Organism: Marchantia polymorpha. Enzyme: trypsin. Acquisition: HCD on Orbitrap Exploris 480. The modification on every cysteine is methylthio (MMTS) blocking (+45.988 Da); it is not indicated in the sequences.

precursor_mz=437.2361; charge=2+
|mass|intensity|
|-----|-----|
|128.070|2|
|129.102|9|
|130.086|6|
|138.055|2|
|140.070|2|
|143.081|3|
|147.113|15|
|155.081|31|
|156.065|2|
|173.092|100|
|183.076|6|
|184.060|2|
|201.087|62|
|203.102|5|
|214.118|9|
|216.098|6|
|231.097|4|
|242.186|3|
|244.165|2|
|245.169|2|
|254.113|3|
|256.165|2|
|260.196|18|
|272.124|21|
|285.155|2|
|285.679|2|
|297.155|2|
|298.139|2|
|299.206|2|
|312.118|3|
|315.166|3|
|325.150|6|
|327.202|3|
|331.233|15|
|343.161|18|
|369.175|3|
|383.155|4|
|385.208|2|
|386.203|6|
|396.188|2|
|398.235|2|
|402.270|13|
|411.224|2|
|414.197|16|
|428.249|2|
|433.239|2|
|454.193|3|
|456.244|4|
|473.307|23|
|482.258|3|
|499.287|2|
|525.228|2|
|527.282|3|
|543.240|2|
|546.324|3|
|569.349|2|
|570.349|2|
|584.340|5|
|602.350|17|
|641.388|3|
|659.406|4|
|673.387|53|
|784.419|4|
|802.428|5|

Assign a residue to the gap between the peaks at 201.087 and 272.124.
Spacing 71.037 -> alanine (A), residue mass 71.037.

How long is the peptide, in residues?
The peptide is 9 residues long.

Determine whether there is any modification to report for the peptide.
Negative.

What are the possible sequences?
AEAEAAALK
Confidence in the match: firm

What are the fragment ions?
y(1)-H2O+	129.10
y(1)-NH3+	130.09
internal AA	143.08
y(1)+	147.11
a(2)+	173.09
b(2)-H2O+	183.08
b(2)+	201.09
internal AAA	214.12
y(2)-H2O+	242.19
b(3)-H2O+	254.11
internal AAL	256.17
y(2)+	260.20
b(3)+	272.12
internal AAAL	327.20
y(3)+	331.23
internal AEAA	343.16
b(4)-H2O+	383.16
y(4)+	402.27
b(5)-H2O+	454.19
y(5)+	473.31
b(6)-H2O+	525.23
b(6)+	543.24
y(6)-H2O+	584.34
y(6)+	602.35
y(7)+	673.39
y(8)-H2O+	784.42
y(8)+	802.43

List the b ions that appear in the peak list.
b2, b3 and b6.

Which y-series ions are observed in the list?
y1, y2, y3, y4, y5, y6, y7 and y8.

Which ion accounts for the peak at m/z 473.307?
At m/z 473.307: y(5)+, corresponding to the last 5 residues (AAALK), charge 1+.

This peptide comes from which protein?
Uncharacterized protein (Mp_1g20920, A0AAF6ASG5), residues 133 to 141; it is shared, with other genes numbering 1.